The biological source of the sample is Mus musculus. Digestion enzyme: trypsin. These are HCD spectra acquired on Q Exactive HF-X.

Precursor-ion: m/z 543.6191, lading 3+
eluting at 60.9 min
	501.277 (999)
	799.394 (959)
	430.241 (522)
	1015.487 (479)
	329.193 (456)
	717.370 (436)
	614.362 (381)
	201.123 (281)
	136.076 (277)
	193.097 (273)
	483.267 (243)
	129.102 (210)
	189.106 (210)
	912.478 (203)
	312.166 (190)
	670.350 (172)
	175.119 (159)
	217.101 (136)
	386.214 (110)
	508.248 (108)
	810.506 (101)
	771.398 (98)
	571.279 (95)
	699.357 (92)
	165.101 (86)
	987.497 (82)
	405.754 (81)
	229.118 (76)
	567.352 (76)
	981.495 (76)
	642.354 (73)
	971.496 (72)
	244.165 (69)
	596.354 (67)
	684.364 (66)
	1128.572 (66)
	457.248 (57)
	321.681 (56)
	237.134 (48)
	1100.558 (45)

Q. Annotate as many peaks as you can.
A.
165.101: y3^2
175.119: y1
189.106: int IC-CO
201.123: a2
217.101: int IC
229.118: b2
312.166: y3-NH3
329.193: y3
430.241: y4
483.267: y5-H2O
501.277: y5
508.248: b9^2
571.279: b5
596.354: y6-H2O
614.362: y6
642.354: a6
670.350: b6
699.357: b13^2
717.370: y7
771.398: a7
799.394: b7
912.478: b8
987.497: a9
1015.487: b9
1128.572: b10

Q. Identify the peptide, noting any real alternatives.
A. DLERGVEICIATPGR 99%

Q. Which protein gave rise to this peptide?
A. Probable ATP-dependent RNA helicase DDX5 (Ddx5, Q61656), residues 213 to 227 (other genes whose proteins hold it: 1).

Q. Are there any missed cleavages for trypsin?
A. No cut occurred after R4, so the count is 1.

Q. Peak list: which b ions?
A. b2, b5, b6, b7, b8, b9, b10 and b13.